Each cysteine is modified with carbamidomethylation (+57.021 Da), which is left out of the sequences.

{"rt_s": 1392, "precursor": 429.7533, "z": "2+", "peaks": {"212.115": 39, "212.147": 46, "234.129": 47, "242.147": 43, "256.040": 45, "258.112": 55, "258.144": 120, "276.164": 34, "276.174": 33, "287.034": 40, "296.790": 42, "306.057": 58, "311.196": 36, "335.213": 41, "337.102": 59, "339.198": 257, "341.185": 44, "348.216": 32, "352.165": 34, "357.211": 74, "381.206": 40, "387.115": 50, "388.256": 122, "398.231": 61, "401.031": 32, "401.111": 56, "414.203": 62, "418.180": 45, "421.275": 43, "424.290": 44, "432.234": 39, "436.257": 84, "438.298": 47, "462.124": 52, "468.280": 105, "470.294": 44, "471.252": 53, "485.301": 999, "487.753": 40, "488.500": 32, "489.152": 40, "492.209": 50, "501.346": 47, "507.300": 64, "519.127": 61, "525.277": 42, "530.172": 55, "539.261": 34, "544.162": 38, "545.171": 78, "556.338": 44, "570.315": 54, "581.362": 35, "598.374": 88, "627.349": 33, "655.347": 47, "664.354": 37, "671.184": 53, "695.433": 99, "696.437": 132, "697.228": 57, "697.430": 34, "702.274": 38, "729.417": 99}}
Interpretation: YPLPLQK [65%]
Measured neutral mass: 857.492 Da
Fragment ions: y2-17 (258.144), y3 (388.256), y4-17 (468.280), b4 (471.252), y4 (485.301), y5-17 (581.362), y6 (695.433)

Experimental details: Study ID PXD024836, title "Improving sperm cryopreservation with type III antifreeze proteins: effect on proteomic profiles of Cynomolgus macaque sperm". The sample: organism: Macaca fascicularis; material: sperm. Proteins were cut into peptides with trypsin. MS/MS acquired on timsTOF Pro.